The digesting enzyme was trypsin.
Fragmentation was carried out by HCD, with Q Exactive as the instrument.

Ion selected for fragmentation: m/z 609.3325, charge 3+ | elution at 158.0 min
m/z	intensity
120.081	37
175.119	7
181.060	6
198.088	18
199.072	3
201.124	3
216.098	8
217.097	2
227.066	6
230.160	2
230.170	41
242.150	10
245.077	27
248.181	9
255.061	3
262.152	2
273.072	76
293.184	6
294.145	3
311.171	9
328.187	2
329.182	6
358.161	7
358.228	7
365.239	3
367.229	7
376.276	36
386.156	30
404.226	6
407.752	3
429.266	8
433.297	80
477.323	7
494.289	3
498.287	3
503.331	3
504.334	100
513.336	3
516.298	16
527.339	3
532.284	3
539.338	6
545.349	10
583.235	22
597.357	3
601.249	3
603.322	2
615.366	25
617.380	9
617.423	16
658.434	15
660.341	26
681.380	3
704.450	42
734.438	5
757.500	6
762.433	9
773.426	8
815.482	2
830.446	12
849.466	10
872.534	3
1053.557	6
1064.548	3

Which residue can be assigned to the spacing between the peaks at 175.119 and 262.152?
The gap equals 87.033 and corresponds to serine (S), which has a residue mass of 87.032.

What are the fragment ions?
| m/z | ion |
|---|---|
| 175.12 | y1 +R |
| 262.15 | y2 +S |
| 404.23 | y4 +AA |
| 532.28 | y5 +Q |
| 603.32 | y6 +A |
| 660.34 | y7 +G |
| 773.43 | y8 +L |
| 830.45 | y9 +G |
| 1064.55 | y11 +SF |
| 358.23 | b1 +(+229.16)-Q |
| 429.27 | b2 +A |
| 516.30 | b3 +S |
| 615.37 | b4 +V |
| 762.43 | b5 +F |
| 849.47 | b6 +S |
| 1053.56 | b8 +FG |
| 498.29 | b3-H2O |
| 597.36 | b4-H2O |
| 734.44 | a5 |
| 242.15 | int(LGA) |
| 120.08 | immonium F |
| 230.17 | tag ion |

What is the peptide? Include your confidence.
{"(+229.16)-QASVFSFGLGAQAASR": "very strong"}

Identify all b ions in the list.
b1, b2, b3, b4, b5, b6 and b8.